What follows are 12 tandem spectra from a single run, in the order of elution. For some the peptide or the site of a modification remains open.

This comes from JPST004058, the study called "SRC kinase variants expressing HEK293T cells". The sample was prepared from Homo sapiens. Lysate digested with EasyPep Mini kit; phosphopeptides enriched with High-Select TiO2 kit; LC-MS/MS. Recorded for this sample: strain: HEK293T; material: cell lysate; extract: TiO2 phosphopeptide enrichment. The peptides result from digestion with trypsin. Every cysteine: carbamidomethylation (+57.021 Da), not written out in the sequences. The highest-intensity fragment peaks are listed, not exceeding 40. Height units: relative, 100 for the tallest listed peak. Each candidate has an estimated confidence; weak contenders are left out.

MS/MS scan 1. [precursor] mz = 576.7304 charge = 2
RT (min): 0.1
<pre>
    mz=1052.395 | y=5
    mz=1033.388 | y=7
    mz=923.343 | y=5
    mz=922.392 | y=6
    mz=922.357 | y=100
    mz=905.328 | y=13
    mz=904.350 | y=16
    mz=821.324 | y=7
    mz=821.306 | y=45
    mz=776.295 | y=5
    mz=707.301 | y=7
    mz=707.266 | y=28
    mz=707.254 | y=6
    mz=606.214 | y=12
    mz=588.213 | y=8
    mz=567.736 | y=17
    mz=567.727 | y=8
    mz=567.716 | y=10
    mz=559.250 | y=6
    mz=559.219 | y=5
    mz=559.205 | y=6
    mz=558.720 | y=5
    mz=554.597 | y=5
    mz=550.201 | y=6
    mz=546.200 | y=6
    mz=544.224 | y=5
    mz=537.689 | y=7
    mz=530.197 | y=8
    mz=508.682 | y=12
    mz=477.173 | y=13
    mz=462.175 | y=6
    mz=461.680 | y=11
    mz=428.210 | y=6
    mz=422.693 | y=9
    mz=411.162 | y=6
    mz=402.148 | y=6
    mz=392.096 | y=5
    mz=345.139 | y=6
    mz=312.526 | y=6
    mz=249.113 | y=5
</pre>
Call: TETNTEY(+79.97)SK, 99%
Modifications: phosphorylation on Y7
Calculated mass: 1151.4384 Da
From protein: Telomere-associated protein RIF1 (RIF1, Q5UIP0)
Neutral mass: 1151.446 Da
Order not shown by the fragments: T1-E2, Y7-K9
Peaks accounted for:
  345.139 internal ETN
  402.148 y6-H2O²⁺
  411.162 y6²⁺
  461.680 y7²⁺
  477.173 y3
  567.716 p-H2O²⁺
  588.213 y4-H2O
  606.214 y4
  707.266 y5
  821.306 y6
  904.350 y7-H2O
  905.328 y7-NH3
  922.357 y7
  1033.388 y8-H2O

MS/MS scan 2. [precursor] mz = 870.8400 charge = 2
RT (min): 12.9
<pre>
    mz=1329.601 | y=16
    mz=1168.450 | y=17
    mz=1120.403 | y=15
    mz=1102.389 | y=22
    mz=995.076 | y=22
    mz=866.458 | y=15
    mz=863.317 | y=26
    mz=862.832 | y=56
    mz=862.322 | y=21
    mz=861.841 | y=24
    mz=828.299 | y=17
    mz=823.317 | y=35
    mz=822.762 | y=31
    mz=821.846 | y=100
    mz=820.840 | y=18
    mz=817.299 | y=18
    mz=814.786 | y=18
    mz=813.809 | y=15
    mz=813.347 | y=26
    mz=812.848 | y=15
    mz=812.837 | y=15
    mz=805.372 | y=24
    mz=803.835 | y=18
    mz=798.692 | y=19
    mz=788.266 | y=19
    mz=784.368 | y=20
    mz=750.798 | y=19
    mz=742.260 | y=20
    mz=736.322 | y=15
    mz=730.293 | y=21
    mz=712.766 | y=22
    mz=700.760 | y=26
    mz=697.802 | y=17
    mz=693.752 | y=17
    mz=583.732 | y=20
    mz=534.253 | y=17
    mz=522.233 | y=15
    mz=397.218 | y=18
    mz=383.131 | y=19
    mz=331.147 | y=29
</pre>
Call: KSS(+79.97)PSTGS(+79.97)LDSGNESK, 25% or KSS(+79.97)PS(+79.97)TGSLDSGNESK, 15% or KSS(+79.97)PST(+79.97)GSLDSGNESK, 10% or KS(+79.97)S(+79.97)PSTGSLDSGNESK, 10% or another sequence or form, 40%
Neutral mass: 1739.665 Da
Peaks accounted for for the leading candidate:
  383.131 b3
  534.253 y5
  583.732 b12-H3PO4²⁺
  736.322 y7
  821.846 p-H3PO4²⁺
  861.841 p-H2O²⁺
  862.322 p-NH3²⁺
  1102.389 b10-H2O
  1120.403 b10

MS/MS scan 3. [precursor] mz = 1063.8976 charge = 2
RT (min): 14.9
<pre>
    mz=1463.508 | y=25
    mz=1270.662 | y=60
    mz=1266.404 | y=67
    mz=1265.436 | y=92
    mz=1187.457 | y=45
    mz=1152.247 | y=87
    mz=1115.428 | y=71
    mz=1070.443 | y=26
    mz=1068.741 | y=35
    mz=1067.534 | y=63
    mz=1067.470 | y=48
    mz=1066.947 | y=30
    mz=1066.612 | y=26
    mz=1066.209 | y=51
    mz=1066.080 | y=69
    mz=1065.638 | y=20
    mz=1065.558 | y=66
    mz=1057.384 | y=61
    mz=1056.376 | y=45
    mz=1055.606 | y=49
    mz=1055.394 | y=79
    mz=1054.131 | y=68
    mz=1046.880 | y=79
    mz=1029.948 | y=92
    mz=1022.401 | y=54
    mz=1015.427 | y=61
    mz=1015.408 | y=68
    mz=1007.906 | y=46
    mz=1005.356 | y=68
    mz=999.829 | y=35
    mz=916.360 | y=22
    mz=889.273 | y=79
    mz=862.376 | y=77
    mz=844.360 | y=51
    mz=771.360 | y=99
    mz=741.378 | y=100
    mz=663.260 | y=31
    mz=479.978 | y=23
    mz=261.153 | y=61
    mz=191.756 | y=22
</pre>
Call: KENCMY(+79.97)QACPTQDCNK, 90%
Modifications: phosphorylation on Y6
Calculated mass: 2125.7727 Da
From protein: Replication protein A 70 kDa DNA-binding subunit (RPA1, P27694)
Neutral mass: 2125.781 Da
Order not shown by the fragments: E2-M5, Y6-A8, P10-T11, Q12-C14, N15-K16
Peaks accounted for:
  261.153 y2
  663.260 b5
  844.360 y7-H2O
  862.376 y7
  889.273 b6-NH3
  999.829 y15²⁺
  1022.401 y8
  1055.394 p-NH3²⁺
  1265.436 b9
  1463.508 b11

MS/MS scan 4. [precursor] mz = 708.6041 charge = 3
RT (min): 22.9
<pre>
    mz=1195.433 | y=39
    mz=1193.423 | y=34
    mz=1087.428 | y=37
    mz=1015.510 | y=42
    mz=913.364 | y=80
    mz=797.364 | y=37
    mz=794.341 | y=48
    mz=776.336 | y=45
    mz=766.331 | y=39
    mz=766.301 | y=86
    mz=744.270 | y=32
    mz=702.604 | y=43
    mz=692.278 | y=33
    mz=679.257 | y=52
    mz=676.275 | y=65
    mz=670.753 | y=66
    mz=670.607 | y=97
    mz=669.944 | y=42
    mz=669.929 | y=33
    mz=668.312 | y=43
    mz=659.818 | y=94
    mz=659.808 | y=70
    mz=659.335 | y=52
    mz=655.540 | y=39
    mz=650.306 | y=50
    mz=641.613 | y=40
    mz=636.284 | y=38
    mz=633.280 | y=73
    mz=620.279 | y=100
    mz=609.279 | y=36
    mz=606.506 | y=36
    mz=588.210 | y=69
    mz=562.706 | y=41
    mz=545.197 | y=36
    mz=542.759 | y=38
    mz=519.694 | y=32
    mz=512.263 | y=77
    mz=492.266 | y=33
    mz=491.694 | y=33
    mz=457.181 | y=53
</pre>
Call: (+42.01)-M(+15.99)EEDDSYVPSDLT(+79.97)AEER, 45% or (+42.01)-M(+15.99)EEDDSY(+79.97)VPSDLTAEER, 5% or (+42.01)-M(+15.99)EEDDSYVPS(+79.97)DLTAEER, 5% or another sequence or form, 45%
Neutral mass: 2122.790 Da
Peaks accounted for for the leading candidate:
  457.181 y7²⁺
  491.694 y8-H2O²⁺
  702.604 p-H2O³⁺
  913.364 y7
  1193.423 b10-H2O

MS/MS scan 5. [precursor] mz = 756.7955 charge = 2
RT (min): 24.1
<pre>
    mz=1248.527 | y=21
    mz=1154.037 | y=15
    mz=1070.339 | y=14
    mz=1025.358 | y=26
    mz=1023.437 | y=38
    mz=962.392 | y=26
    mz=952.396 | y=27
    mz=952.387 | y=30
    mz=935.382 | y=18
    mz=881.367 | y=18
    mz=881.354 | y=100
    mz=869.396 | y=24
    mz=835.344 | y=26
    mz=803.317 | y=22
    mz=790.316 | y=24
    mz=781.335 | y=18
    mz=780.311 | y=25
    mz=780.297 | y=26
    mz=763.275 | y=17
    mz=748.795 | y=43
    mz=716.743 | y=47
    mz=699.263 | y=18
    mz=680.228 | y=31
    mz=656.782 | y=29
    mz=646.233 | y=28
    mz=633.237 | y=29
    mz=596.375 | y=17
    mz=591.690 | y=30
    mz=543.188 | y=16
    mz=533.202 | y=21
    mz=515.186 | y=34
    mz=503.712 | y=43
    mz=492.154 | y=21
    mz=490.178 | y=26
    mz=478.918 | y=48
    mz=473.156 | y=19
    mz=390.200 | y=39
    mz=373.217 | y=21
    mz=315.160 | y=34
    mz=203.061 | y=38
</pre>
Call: EMNDAATFY(+79.97)TNR, 90%
Modifications: phosphorylation on Y9
Calculated mass: 1511.5752 Da
From protein: Adenylyl cyclase-associated protein 2 (CAP2, P40123)
Neutral mass: 1511.576 Da
Order not shown by the fragments: E1-D4, Y9-R12
Peaks accounted for:
  492.154 internal TFY(+79.97)
  503.712 y8-NH3²⁺
  543.188 b5-H2O
  633.237 y4
  763.275 y5-NH3
  780.311 y5
  881.354 y6
  935.382 y7-NH3
  952.396 y7
  1023.437 y8

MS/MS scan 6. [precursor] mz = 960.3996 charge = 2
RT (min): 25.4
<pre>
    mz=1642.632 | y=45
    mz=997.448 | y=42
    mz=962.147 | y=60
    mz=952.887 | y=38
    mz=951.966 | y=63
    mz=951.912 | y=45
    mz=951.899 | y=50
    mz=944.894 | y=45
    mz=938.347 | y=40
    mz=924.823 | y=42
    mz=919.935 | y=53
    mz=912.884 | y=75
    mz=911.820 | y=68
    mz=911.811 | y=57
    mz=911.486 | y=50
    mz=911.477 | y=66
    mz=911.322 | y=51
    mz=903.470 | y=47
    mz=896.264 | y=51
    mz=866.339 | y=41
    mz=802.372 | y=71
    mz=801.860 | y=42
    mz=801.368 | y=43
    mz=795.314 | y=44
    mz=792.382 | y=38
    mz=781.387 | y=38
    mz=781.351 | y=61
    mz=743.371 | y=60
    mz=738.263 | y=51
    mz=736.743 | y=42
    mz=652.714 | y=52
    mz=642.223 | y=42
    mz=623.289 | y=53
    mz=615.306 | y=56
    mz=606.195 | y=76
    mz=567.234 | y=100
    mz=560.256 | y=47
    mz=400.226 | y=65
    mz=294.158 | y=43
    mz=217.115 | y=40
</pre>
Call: GHVLSY(+79.97)EGGMSVTQCSK, 90%
Modifications: phosphorylation on Y6
Calculated mass: 1918.7955 Da
From protein: Nuclear receptor corepressor 2 (NCOR2, Q9Y618)
Neutral mass: 1918.785 Da
Order not shown by the fragments: G1-V3, L4-E7, G9-V12, T13-K17
Peaks accounted for:
  217.115 y2-NH3
  294.158 b3
  623.289 y5
  866.339 b7
  951.899 p-NH3²⁺
  997.448 y9

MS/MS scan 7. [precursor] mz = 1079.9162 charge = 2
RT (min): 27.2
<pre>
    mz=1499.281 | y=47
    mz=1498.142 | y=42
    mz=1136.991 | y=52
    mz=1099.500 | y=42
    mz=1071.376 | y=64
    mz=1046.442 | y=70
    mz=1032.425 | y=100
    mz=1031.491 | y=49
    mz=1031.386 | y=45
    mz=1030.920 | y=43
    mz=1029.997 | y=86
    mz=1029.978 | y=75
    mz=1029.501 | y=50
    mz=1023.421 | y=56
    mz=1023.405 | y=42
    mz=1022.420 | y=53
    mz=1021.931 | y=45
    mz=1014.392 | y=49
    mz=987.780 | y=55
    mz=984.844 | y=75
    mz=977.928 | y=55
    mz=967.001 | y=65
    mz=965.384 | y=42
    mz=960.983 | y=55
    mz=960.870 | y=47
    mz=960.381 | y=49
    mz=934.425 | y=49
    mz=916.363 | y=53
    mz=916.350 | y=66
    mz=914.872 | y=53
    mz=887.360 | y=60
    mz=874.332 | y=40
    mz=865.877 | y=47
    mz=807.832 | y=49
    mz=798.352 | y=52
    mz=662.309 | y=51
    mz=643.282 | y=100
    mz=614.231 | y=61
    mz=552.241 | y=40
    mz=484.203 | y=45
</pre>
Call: SMNPNVS(+79.97)MVSSASSS(+79.97)PSSSR, 10% or SMNPNVSMVS(+79.97)SASSS(+79.97)PSSSR, 10% or SMNPNVS(+79.97)MVSSASSSPS(+79.97)SSR, 5% or another sequence or form, 75%
Neutral mass: 2157.818 Da
Peaks accounted for for the leading candidate:
  643.282 b6
  874.332 y8
  934.425 y10-H3PO4
  1014.392 y10-H2O
  1030.920 p-H3PO4²⁺

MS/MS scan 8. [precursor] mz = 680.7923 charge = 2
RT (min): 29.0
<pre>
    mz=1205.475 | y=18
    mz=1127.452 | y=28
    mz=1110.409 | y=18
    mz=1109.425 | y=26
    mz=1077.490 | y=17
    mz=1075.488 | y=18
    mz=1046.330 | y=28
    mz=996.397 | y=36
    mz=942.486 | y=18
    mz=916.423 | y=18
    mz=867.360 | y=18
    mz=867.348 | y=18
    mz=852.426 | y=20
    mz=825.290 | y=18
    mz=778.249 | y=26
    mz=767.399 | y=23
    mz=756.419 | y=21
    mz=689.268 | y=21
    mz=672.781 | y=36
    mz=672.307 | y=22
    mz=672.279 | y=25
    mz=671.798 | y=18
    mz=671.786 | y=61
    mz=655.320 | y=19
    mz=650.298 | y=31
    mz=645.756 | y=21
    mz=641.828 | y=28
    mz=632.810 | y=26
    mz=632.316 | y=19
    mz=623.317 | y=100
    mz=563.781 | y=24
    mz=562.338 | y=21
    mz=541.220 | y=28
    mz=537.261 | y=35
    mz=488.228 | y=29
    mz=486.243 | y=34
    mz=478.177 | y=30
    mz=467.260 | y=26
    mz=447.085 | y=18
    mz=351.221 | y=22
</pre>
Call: RPPWSY(+79.97)EMSK, 85% or another sequence or form, 15%
Modifications: phosphorylation on Y6
Calculated mass: 1359.5683 Da
From protein: Guanine nucleotide-binding protein-like 1 (GNL1, P36915)
Neutral mass: 1359.570 Da
Order not shown by the fragments: R1-P3, W4-Y6, S9-K10
Peaks accounted for:
  351.221 b3
  671.786 p-H2O²⁺
  672.279 p-NH3²⁺
  672.781 p-NH3²⁺ 13C
  867.360 b6
  996.397 b7
  1109.425 b8-H2O
  1110.409 b8-NH3
  1127.452 b8

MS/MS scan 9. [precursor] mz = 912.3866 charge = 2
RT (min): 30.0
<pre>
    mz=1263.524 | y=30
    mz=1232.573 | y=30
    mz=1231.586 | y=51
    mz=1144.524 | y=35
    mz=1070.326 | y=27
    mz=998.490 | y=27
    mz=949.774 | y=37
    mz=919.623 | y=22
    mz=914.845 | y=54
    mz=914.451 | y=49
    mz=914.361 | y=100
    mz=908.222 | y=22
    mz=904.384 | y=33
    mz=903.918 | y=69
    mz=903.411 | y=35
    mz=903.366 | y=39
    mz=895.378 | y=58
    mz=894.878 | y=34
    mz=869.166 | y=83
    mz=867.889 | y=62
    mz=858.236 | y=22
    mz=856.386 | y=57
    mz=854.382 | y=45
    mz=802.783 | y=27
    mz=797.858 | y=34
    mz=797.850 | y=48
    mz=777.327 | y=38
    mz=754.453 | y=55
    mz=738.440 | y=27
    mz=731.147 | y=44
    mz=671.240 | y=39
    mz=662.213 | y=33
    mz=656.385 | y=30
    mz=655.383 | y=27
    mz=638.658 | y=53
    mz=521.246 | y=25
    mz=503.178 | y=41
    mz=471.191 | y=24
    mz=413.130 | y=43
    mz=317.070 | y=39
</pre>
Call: DDGSSMSFY(+79.97)VRPSPAK, 40% or DDGSSMS(+79.97)FYVRPSPAK, 15% or another sequence or form, 45%
Neutral mass: 1822.759 Da
Peaks accounted for for the leading candidate:
  655.383 y6
  662.213 b7-H2O
  754.453 y7
  903.366 p-H2O²⁺
  1070.326 b9
  1231.586 y10

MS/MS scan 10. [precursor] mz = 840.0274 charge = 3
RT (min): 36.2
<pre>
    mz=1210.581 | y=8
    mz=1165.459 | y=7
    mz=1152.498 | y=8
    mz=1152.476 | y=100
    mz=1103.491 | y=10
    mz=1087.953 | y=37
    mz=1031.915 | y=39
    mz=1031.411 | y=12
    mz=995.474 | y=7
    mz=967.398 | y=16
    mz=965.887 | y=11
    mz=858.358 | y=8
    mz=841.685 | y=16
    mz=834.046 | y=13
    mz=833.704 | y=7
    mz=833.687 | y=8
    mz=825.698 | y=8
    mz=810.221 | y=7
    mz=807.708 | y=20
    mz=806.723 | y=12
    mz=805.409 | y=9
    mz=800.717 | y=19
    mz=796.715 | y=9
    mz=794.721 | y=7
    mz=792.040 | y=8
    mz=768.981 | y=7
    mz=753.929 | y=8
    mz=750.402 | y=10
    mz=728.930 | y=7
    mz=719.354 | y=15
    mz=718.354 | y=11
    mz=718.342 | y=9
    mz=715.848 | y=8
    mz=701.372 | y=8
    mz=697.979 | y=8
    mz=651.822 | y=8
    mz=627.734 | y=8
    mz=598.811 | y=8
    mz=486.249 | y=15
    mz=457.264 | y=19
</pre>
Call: TIELMNTSVMEDQNEDES(+79.97)PKK, 85% or another sequence or form, 15%
Modifications: phosphorylation on S18
Calculated mass: 2517.0652 Da
From protein: Isoform B of F-box/WD repeat-containing protein 11 (FBXW11, Q9UKB1-3)
Neutral mass: 2517.060 Da
Order not shown by the fragments: T1-I2, N6-T7, S8-K21
Peaks accounted for:
  457.264 b4
  858.358 y14²⁺
  965.887 y16²⁺
  1031.411 y17²⁺
  1087.953 y18²⁺
  1152.476 y19²⁺

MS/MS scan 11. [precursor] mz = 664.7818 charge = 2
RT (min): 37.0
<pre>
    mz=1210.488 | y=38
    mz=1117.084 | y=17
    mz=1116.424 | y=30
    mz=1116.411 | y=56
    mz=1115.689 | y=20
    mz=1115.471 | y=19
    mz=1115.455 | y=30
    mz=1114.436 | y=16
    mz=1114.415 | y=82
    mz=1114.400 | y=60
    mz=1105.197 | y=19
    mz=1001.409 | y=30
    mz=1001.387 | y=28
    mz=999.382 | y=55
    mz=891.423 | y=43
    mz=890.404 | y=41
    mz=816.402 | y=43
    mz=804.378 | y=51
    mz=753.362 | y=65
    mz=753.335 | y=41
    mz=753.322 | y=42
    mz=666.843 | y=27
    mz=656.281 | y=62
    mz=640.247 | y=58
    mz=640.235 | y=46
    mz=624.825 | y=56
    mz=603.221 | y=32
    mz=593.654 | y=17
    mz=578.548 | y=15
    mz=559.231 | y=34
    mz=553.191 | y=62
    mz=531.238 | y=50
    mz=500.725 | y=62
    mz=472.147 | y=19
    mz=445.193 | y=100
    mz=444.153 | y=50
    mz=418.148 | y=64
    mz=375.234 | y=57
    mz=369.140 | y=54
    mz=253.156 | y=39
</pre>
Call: TLDDMISY(+79.97)YK, 55% or TLDDMISYY(+79.97)K, 45%
From protein: Coiled-coil domain-containing protein 174 (CCDC174, Q6PII3)
Neutral mass: 1327.549 Da
Peaks accounted for for the leading candidate:
  444.153 internal ISY(+79.97)
  445.193 b4
  640.235 y4
  753.322 y5
  999.382 y7
  1114.415 y8

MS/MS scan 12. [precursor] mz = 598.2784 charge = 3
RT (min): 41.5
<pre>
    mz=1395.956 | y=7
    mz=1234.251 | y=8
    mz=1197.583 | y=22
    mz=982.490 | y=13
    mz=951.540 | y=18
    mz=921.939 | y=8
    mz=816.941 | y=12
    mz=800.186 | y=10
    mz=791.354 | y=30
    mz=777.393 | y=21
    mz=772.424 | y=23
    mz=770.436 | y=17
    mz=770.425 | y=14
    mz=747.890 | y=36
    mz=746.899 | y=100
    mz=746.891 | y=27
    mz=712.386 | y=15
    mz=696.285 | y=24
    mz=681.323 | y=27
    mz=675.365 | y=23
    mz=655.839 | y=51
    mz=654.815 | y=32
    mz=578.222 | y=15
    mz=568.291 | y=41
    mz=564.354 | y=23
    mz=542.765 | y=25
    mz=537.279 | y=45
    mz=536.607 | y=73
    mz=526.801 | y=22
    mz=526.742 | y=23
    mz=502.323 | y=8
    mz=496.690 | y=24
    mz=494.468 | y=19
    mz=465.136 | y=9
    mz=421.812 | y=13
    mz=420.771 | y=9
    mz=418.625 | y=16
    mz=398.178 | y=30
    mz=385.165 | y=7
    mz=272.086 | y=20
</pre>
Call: SDS(+79.97)LILDHQWELEK, 65% or S(+79.97)DSLILDHQWELEK, 20%
From protein: Kinesin-like protein KIF1A (KIF1A, Q12756)
Neutral mass: 1791.813 Da
Peaks accounted for for the leading candidate:
  272.086 b3-H3PO4
  385.165 b4-H3PO4
  465.136 b4-H2O
  542.765 y8²⁺
  578.222 b5-H2O
  655.839 y10²⁺
  712.386 y11²⁺
  746.891 y12-H3PO4²⁺
  1197.583 y9